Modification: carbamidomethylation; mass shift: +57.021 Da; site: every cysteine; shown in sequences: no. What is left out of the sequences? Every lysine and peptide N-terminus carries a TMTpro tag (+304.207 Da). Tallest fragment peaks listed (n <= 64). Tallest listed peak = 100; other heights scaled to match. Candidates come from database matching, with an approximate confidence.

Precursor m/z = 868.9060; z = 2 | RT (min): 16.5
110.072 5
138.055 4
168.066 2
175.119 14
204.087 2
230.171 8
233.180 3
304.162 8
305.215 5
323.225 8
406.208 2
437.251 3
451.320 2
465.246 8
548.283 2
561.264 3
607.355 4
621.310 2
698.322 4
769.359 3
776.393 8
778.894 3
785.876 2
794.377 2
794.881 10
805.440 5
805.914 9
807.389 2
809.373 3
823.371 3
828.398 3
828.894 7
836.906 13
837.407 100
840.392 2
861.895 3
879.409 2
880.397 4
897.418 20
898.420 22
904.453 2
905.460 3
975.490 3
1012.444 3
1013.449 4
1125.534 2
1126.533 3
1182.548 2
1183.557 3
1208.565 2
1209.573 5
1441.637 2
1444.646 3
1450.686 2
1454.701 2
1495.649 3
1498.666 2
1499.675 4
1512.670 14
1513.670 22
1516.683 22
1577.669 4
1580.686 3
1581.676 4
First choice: CM(+15.99)IDQAHQEER (prob. 99%)
Mods: oxidation on M2; Molecular formula: C63[13C]7H114N20[15N]2O25S2; Monoisotopic mass: 1735.7942 Da; Precursor error: +1.8 ppm; Share of listed intensity explained: 32%; Bonds covered: 9 of 10; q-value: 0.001; Protein match: Eukaryotic translation initiation factor 3 subunit K (EIF3K, Q9UBQ5); Residues: 87-97; Order not fixed by the main ion series: Q8-E9
Peak labels: 110.072 is H immonium; 175.119 is y1; 304.162 is y2; 305.215 is whole tag; 437.251 is a1; 465.246 is b1; 548.283 is b2-CH4SO; 561.264 is y4; 698.322 is y5; 769.359 is y6; 776.393 is b4-CH4SO; 836.906 is parent-CH4SO++; 840.392 is b4; 879.409 is y7-H2O; 880.397 is y7-NH3; 897.418 is y7; 898.420 is y7 M+1; 904.453 is b5-CH4SO; 975.490 is b6-CH4SO; 1012.444 is y8; 1125.534 is y9; 1208.565 is y10-CH4SO

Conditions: Cells lysed in strong lysis buffer, trypsin digestion, TMT labelling, glycopeptide enrichment with phenylboronic acid beads (glyco proteome), off-line pre-fractionation, nano-LC-MS/MS on Orbitrap (Q Exactive Plus / Exploris 480). Recorded for this sample: organism: Homo sapiens; influenza A virus; strain: A549; material: cells; fraction: F13. The protease used was trypsin. Spectra were acquired by HCD fragmentation.